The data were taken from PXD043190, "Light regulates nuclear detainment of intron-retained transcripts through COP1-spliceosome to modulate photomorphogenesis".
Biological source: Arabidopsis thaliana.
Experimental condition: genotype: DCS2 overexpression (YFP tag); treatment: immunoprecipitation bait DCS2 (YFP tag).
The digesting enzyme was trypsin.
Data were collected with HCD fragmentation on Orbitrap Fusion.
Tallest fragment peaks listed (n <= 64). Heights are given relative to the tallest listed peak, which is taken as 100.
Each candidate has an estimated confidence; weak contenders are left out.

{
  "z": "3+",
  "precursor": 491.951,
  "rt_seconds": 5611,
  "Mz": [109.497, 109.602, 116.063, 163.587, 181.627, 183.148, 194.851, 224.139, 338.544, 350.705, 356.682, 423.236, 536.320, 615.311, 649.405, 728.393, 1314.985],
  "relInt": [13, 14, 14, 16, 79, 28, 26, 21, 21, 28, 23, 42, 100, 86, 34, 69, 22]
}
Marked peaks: 423.236 = y3, 536.320 = y4, 649.405 = y5, 615.311 = b5, 728.393 = b6
Potential peptides:
1. TLREDLPLLFTR [90%]
Cleavages seen: 5 of 11 | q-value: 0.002 | Precursor neutral mass: 1472.831 Da